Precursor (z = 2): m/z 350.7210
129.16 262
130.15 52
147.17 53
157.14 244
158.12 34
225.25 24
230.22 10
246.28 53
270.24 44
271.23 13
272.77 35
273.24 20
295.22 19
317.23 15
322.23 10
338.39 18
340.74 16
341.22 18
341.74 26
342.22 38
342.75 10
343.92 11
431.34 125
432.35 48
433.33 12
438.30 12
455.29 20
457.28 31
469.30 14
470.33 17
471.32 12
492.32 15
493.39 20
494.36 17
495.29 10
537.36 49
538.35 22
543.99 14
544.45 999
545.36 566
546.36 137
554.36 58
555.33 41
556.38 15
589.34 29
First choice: GVLNAVK (prob. 99%)
Mods: none
Formula: C31H57N9O9
Bond coverage: 4 of 6
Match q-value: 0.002
Organism: Bifidobacterium longum
Order taken from the database: G1-V2, N4-A5
Ion assignments: y5 544.45, a2 or y1-H2O 129.16, b2 157.14, y4 431.34, b6 554.36, y1 147.17, y2 246.28, b6-NH3 537.36, y4 iso1 432.35, b3 270.24, y5++ 272.77, p-H2O++ 341.74, b6-NH3 iso1 538.35

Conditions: Species in the dataset: Bifidobacterium longum subsp. infantis and Bifidobacterium longum subsp. infantis ATCC 15697 = JCM 1222 = DSM 20088. Experimental condition: strain: ATCC 15697 (UMA 272); material: cells; medium: modified MRS with L-cysteine 0.03% and N-acetylglucosamine 2%; treatment: 15N-labeled N-acetylglucosamine; time: mid-exponential phase. The digestion used trypsin. Acquisition was done on Orbitrap Fusion. Fragments were measured at unit resolution, so match them within 0.5 m/z.